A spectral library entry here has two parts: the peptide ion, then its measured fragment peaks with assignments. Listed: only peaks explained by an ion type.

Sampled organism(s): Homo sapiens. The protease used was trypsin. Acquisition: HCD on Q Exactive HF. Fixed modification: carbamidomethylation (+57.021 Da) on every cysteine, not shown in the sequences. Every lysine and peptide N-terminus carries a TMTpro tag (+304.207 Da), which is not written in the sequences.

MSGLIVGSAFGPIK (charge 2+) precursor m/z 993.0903
305.2146 385 whole tag
408.2595 148 a1
436.2557 325 b1
451.3202 999 y1
523.2875 167 b2
580.3090 213 b3
661.4595 450 y3
665.3986 213 a4
693.3933 744 b4
718.4805 591 y4
778.4834 84 a5
806.4783 689 b5
865.5522 287 y5
905.5465 431 b6
936.5856 179 y6
962.5676 95 b7
1023.6126 91 y7
1049.5992 141 b8
1080.6393 320 y8
1102.6287 148 b9-H2O
1120.6366 139 b9
1179.7137 246 y9
1267.7050 132 b10
1324.7262 119 b11
Probability correct: 0.99

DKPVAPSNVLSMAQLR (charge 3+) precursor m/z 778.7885
175.1193 298 y1
299.1355 83 int(PSN)
305.2147 254 whole tag
398.2038 82 int(PSNV)
420.2424 563 b1
426.7758 301 b2(2+)
475.3021 92 b3(2+)
487.2992 87 y4
524.8370 538 b4(2+)
560.3554 932 b5(2+)
598.3238 88 int(PSNVLS)
618.3403 90 y5
705.3721 326 y6
709.4185 305 b8(2+)
758.9542 191 b9(2+)
773.1146 98 precursor-NH3(3+)
815.4978 91 b10(2+)
818.4562 389 y7
852.5461 86 b2
917.5264 131 y8
958.0620 265 y15(2+)
958.5650 517 y15(2+) isotope
1031.5695 130 y9
1048.6670 84 b4
1118.5992 147 y10
1215.6543 999 y11
1286.6912 403 y12
1385.7610 73 y13
1482.8129 491 y14
Probability correct: 0.99

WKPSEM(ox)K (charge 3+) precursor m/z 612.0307
305.2147 780 whole tag
451.3206 624 y1
462.3021 396 b2(2+)
463.2997 341 a1
491.2946 505 b1
534.3548 233 y2-CH4SO
590.6968 895 precursor-CH4SO(3+)
618.8651 116 b5(2+)
663.4017 108 y3-CH4SO
847.4862 999 y5-CH4SO
911.4861 234 y5
923.5995 118 b2
Probability correct: 0.90

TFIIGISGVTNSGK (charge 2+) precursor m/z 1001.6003
305.2148 410 whole tag
378.2670 82 a1
406.2625 550 b1
451.3204 317 y1
508.3423 320 y2
525.3367 125 a2
535.3208 115 b2-H2O
553.3314 791 b2
595.3745 327 y3
638.4218 298 a3
666.4177 999 b3
709.4182 320 y4
751.5050 76 a4
779.5001 603 b4
810.4658 411 y5
836.5219 511 b5
909.5334 84 y6
921.6107 97 a6
949.6071 276 b6
966.5570 216 y7
993.0881 57 precursor-NH3(2+)
1053.5883 500 y8
1075.6503 50 b8-H2O
1093.6591 91 b8
1166.6703 87 y9
1192.7299 129 b9
1206.6725 57 y10-NH3
1223.6937 473 y10
1293.7690 58 b10
1336.7784 224 y11
1449.8608 61 y12
1596.9272 51 y13
Probability correct: 0.99

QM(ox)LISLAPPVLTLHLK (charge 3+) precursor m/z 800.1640
110.0717 301 imm. H
201.1238 76 int(IS)
251.1510 103 int(LH)
294.1816 365 int(PPV)
305.2150 195 whole tag
351.2350 211 y3(2+)
405.2777 71 a1
407.2648 185 int(PPVL)
433.2731 227 b1
451.3206 999 y1
508.3143 133 int(PPVLT)
516.3113 86 b2-CH4SO
564.4047 760 y2
580.3086 212 b2
612.9024 73 y8(2+)
613.4072 77 y8(2+) isotope
629.3975 104 b3-CH4SO
661.4332 352 y9(2+)
661.9329 507 y9(2+) isotope
693.3923 315 b3
701.4644 652 y3
742.4793 95 b4-CH4SO
806.4783 195 b4
814.5464 159 y4
829.5123 129 b5-CH4SO
875.4967 105 b5-H2O
893.5089 244 b5
915.5974 211 y5
942.5945 95 b6-CH4SO
943.5932 110 b6-CH4SO isotope
988.5856 88 b6-H2O
989.5873 99 b6-H2O isotope
1006.5955 194 b6
1013.6331 382 b7-CH4SO
1028.6794 106 y6
1029.6829 129 y6 isotope
1077.6322 709 b7
1224.8043 161 y8
1225.8025 167 y8 isotope
1321.8519 236 y9
Probability correct: 0.99

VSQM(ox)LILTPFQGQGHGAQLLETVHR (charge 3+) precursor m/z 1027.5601
110.0718 172 imm. H
175.1192 263 y1
195.0878 52 int(GH)
217.1339 50 int(PF-CO)
245.1286 64 int(PF)
305.2148 112 whole tag
312.1781 105 y2
373.1875 75 int(PFQ)
376.2884 106 a1
404.2832 244 b1
411.2472 61 y3
491.3156 66 b2
512.2946 165 y4
619.3741 189 b3
630.8452 82 y11(2+)
641.3383 117 y5
702.4119 131 b4-CH4SO
754.4224 106 y6
766.4106 225 b4
807.4164 53 y15-NH3(2+)
815.4956 216 b5-CH4SO
851.5031 64 a5
867.5067 107 y7
879.4954 316 b5
928.5811 208 b6-CH4SO
929.4774 60 y17-NH3(2+)
937.9858 198 y17(2+)
988.5070 65 y18(2+)
992.5811 170 b6
995.5714 999 y8
1006.2300 121 precursor-CH4SO(3+)
1041.6664 127 b7-CH4SO
1066.6030 110 y9
1105.6646 114 b7
1123.6244 401 y10
1142.7128 119 b8-CH4SO
1206.7123 114 b8
1260.6838 90 y11
1317.7063 162 y12
1445.7563 46 y13
1502.7858 162 y14
1630.8473 44 y15
1874.9689 231 y17
Probability correct: 0.99